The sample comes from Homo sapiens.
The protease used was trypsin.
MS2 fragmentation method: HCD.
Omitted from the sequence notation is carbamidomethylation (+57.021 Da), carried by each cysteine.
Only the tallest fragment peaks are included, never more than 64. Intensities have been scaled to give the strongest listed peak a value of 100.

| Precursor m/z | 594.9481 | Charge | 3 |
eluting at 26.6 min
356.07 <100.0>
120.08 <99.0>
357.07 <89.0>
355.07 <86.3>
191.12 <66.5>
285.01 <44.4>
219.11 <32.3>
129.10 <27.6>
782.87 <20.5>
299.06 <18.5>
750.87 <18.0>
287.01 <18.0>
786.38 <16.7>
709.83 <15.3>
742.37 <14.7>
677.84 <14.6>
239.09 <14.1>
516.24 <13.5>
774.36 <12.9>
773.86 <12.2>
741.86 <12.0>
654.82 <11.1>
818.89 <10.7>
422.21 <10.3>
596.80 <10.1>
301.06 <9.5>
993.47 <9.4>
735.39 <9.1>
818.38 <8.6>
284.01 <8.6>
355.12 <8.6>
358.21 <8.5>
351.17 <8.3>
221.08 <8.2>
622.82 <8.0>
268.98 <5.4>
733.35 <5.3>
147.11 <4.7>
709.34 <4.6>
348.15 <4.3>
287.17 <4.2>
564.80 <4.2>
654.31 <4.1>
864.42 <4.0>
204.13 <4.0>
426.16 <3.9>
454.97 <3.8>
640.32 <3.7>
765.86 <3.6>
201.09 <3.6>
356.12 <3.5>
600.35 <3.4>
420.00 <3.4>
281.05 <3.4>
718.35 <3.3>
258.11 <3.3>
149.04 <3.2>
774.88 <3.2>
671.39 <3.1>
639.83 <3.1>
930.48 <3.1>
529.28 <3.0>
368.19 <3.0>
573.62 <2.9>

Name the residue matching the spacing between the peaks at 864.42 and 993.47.
The residue matching the gap of 129.05 is glutamate (E), residue mass 129.04.

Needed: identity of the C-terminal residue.
Lysine, K.

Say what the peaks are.
147.11 = y1; 204.13 = y2; 351.17 = y3; 422.21 = y4; 735.39 = y7; 368.19 = y7++; 864.42 = y8; 993.47 = y9; 596.80 = y11++; 654.31 = y12++; 718.35 = y13++; 782.87 = y14++; 818.38 = y15++; 219.11 = b2; 348.15 = b3; 129.10 = y1-H2O; 287.17 = y3-CH4SO; 358.21 = y4-CH4SO; 564.80 = y11-CH4SO++; 709.34 = y13-H2O++; 709.83 = y13-NH3++; 750.87 = y14-CH4SO++; 773.86 = y14-H2O++; 774.36 = y14-NH3++; 786.38 = y15-CH4SO++; 191.12 = a2; 120.08 = immonium F; 818.89 = y15++ isotope

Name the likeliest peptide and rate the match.
FAEQDAKEEANKAM[Oxidation]GK (almost certain)

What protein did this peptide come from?
Peptidyl-prolyl cis-trans isomerase FKBP5 (FKBP5, Q13451), residues 416 to 431.

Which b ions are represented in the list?
b2 and b3.

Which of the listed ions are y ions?
y1, y2, y3, y4, y7, y8, y9, y11, y12, y13, y14 and y15.